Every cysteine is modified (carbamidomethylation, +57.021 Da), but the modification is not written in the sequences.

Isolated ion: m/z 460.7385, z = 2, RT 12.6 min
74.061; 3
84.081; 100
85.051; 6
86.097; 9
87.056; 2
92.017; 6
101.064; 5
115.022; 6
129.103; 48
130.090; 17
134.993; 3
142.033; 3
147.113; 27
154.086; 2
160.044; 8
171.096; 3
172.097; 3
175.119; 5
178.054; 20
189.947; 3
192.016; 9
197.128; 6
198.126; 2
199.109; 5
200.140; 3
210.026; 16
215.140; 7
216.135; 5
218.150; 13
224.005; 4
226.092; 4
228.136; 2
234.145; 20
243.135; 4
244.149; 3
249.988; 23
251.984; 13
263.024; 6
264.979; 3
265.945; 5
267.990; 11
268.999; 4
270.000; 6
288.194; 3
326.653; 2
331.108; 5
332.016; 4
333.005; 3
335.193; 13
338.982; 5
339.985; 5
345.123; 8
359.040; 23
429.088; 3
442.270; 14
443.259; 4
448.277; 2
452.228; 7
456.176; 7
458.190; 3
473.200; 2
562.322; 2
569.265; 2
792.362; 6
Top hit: KDDNLTSK [0.99]
PTMs: none
Monoisotopic mass: 919.4611 Da
Precursor error: +1.5 ppm
Intensity explained: 43%
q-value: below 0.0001
Organism: Streptococcus pneumoniae
Residues whose order the peaks leave open: K1-D3
Ion assignments: [(84.081, "imm K-NH3"), (129.103, "y1-H2O"), (147.113, "y1"), (234.145, "y2"), (335.193, "y3"), (86.097, "imm L/I"), (452.228, "parent-NH3++"), (456.176, "b4-NH3"), (216.135, "a2"), (74.061, "imm T"), (448.277, "y4"), (473.200, "b4"), (87.056, "imm N"), (562.322, "y5")]

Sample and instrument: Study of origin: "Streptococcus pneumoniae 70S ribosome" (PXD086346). The analysed material came from Streptococcus pneumoniae TIGR4. The study checks for ribosomal protein bL27 and its N-terminal processing in purified 70S ribosomes of Streptococcus pneumoniae. Ribosomes from wild-type TIGR4 are compared with those from a TIGR4 mutant lacking the Prp protease, one run each. The sample: strain: TIGR4; material: purified 70S ribosome; genotype: wild type; extract: in-gel trypsin digest, three gel slices. For digestion, trypsin was used. Mass spectrometer: Q Exactive HF.